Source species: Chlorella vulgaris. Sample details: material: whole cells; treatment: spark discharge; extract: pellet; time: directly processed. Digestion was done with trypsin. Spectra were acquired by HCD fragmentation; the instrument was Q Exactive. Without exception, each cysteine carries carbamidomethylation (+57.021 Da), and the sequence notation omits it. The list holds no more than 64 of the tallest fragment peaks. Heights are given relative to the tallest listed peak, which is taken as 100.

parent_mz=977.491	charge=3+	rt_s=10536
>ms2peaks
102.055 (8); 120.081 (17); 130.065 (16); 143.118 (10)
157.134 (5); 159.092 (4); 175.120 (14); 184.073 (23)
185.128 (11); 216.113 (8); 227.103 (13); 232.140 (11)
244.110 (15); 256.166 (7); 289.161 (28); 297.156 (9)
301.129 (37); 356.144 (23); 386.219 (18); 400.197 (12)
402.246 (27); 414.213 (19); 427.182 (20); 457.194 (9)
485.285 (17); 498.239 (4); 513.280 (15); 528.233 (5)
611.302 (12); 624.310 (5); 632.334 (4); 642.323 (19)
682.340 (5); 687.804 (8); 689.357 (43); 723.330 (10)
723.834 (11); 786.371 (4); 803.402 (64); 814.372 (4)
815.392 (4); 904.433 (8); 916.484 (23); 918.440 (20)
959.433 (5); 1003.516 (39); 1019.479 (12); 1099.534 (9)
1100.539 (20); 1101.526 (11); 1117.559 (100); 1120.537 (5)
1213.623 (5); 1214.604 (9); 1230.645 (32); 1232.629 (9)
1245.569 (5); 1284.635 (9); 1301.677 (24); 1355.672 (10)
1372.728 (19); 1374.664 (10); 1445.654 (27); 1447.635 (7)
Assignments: 175.120 (y1); 232.140 (y2); 289.161 (y3); 402.246 (y4); 632.334 (y6); 689.357 (y7); 803.402 (y8); 916.484 (y9); 1003.516 (y10); 1117.559 (y11); 1230.645 (y12); 1301.677 (y13); 1372.728 (y14); 244.110 (b2); 301.129 (b3); 414.213 (b4); 513.280 (b5); 642.323 (b6); 918.440 (b8); 1019.479 (b9); 1245.569 (b11); 1445.654 (b13); 786.371 (y8-NH3); 1100.539 (y11-NH3); 1213.623 (y12-NH3); 624.310 (b6-H2O); 216.113 (a2); 386.219 (a4); 485.285 (a5); 157.134 (AL-CO internal); 185.128 (AL internal); 227.103 (PE internal); 256.166 (ALA internal); 356.144 (PEE internal); 427.182 (PEEA internal); 457.194 (ETPE internal); 611.302 (PEEALA internal); 102.055 (imm(E)); 120.081 (imm(F)); 159.092 (imm(W))
Top hit: GWGIVEFETPEEALAAINSLNGTELGGR
Posterior probability: 0.99
Competing matches: none
Modifications: none; Backbone bonds with an ion: 22 of 27; Source protein: RRM domain-containing protein (D9Q98_002171, A0A9D4TVV3); Location: 52-79; Taxon: Chlorella vulgaris; Stretches of unproven order: G1-W2, F7-E8, P10-E11, E12-A13, T23-E24